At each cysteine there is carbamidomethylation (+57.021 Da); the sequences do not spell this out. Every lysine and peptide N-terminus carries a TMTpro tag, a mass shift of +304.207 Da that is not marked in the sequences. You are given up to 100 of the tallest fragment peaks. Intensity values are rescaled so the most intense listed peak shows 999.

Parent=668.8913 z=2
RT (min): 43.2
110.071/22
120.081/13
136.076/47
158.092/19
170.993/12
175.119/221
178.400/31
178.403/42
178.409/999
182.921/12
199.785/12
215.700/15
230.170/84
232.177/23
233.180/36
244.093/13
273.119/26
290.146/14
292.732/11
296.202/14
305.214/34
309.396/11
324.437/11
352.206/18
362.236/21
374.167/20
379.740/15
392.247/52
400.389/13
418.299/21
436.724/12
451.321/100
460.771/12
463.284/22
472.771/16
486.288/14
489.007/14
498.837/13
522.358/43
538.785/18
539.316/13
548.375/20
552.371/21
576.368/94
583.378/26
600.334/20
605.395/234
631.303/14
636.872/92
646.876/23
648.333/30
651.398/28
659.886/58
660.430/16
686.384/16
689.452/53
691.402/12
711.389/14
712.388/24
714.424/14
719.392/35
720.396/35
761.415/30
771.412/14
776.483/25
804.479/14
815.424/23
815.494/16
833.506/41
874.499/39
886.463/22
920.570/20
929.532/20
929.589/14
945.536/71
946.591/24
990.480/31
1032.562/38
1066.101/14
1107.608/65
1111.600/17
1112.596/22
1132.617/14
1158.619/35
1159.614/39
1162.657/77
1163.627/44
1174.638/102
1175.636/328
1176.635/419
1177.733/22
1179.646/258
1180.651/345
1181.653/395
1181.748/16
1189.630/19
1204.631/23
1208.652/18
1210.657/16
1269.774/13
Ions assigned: y1 175.12 | y2 290.15 | y6 648.33 | y7 761.42 | y8 874.50 | y9 945.54 | b1 392.25 | b2 463.28 | b3 576.37 | b4 689.45 | b5 776.48 | b6 833.51 | b7 946.59 | b9 1162.66 | y1-NH3 158.09 | y2-NH3 273.12 | y3-NH3 374.17 | y6-NH3 631.30 | b6-H2O 815.49 | a3 548.38 | precursor-H2O^2 659.89 | cleaved tag 305.21
Rank 1: SALLSGLTDR, high, 99%
PTMs: only the fixed ones
Monoisotopic mass: 1335.7683 Da
Share of listed intensity explained: 17%
Protein match: Proteasome adapter and scaffold protein ECM29 (ECPAS, Q5VYK3)
Protein positions: 1403-1412
Termini: one end was not made by the enzyme
Stretches of unproven order: none

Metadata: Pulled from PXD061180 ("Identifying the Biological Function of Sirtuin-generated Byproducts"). Source species: Homo sapiens. The sample: strain: HCT116; material: cell lysate; extract: soluble fraction after 48-58 °C heat gradient; multiplexed treatments: water control, O-acetyl-ADP-ribose, ADP-ribose, nicotinamide, NAD, AMP (1 mM each). The peptides come from proteins digested with trypsin. Precursors were fragmented using HCD; instrument: Orbitrap Fusion Lumos.